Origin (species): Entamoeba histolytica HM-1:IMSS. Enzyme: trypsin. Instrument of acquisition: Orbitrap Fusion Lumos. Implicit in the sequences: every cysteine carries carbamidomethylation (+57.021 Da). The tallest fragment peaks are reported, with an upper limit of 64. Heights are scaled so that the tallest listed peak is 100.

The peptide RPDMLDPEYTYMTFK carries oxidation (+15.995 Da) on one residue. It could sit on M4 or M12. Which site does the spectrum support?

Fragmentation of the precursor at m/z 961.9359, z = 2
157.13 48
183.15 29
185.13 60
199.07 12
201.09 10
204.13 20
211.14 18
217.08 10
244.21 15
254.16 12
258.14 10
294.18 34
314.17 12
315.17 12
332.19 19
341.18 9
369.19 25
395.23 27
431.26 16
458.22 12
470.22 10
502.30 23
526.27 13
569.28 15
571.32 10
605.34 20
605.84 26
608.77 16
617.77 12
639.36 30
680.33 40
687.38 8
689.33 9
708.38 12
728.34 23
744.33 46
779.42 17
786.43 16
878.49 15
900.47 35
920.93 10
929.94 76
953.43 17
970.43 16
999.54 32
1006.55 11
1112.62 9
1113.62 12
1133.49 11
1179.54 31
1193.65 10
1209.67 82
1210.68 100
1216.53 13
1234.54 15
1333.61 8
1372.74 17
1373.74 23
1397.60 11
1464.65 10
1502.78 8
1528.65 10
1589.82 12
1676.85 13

The site that agrees with b6 at 744.33, b8 at 970.43 and y9 at 1179.54 is M4 and not M12. The modification is placed on M4, which gives RPDM[Oxidation]LDPEYTYMTFK.

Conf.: high
Explained peaks:
- 254.16: b2
- 294.18: y2
- 369.19: b3
- 395.23: y3
- 526.27: y4
- 608.77: b10-H2O^2
- 617.77: b10^2
- 680.33: b6-CH4SO
- 689.33: y5
- 744.33: b6
- 929.94: precursor-CH4SO^2
- 970.43: b8
- 1133.49: b9
- 1179.54: y9
- 1216.53: b10-H2O
- 1234.54: b10
- 1333.61: b11-CH4SO
- 1397.60: b11
- 1464.65: b12-CH4SO
- 1528.65: b12
Probably mixed in: LAESGIDNSCSASSEYPIVNFHAVQGK (3+), giving b2 185.13, y2 204.13, b3 314.17, y3 332.19, y4 431.26, b5 458.22, y5 502.30, y6 639.36, y7 786.43, y8 900.47, y9 999.54, y10 1112.62, y11 1209.67, y12 1372.74